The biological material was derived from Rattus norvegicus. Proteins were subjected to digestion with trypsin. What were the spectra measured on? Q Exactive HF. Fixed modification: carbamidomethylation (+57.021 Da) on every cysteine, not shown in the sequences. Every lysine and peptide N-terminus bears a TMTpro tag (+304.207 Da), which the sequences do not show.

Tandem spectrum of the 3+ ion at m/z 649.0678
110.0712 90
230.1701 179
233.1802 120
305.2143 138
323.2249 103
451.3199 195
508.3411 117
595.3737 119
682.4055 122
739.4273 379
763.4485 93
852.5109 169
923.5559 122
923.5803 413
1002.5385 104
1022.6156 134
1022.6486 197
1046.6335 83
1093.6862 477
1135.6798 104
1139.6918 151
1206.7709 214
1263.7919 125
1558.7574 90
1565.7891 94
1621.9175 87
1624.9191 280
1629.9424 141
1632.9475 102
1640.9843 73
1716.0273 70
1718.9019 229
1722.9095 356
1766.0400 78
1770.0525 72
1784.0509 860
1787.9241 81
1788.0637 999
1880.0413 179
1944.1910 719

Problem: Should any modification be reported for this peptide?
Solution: None to report.

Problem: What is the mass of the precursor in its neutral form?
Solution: 1944.182 Da, i.e. (m/z − 1.00728) × 3.

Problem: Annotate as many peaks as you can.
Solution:
451.3199 → y(1)
508.3411 → y(2)
595.3737 → y(3)
682.4055 → y(4)
739.4273 → y(5)
852.5109 → y(6)
923.5559 → y(7)
1022.6156 → y(8)
923.5803 → b(3)
1022.6486 → b(4)
1093.6862 → b(5)
1206.7709 → b(6)
1263.7919 → b(7)
305.2143 → intact tag

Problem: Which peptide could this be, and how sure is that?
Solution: KADVALGSSGK, 99%